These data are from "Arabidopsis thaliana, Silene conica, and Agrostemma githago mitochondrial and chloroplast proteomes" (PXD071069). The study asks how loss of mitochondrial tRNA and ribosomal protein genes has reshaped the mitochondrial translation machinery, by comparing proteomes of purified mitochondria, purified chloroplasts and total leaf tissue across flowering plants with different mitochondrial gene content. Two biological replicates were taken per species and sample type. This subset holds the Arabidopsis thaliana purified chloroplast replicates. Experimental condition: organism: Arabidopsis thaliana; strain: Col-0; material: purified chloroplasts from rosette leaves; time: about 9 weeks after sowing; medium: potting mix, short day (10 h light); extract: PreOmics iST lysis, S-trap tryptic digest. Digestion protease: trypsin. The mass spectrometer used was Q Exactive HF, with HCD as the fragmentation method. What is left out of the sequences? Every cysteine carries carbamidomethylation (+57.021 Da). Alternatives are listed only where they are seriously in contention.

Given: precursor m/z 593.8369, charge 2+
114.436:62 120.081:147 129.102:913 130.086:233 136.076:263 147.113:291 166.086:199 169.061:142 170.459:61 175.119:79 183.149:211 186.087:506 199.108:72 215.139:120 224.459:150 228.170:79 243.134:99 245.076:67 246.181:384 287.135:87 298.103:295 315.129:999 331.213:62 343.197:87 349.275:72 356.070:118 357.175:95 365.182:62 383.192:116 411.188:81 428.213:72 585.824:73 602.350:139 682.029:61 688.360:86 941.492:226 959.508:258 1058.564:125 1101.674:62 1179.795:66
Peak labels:
129.102  y1-H2O
130.086  y1-NH3
147.113  y1
228.170  b2
246.181  y2
343.197  b3
357.175  internal-GLAD
602.350  y6
941.492  b9
959.508  y9
1058.564  y10
Possible identities:
#1 KVDEIGLADVK (99%)
Monoisotopic mass: 1185.6605 Da | Cleavages seen: 6 of 10 | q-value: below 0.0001 | Measured neutral mass: 1185.659 Da | Order not fixed by the main ion series: E4-I5, G6-D9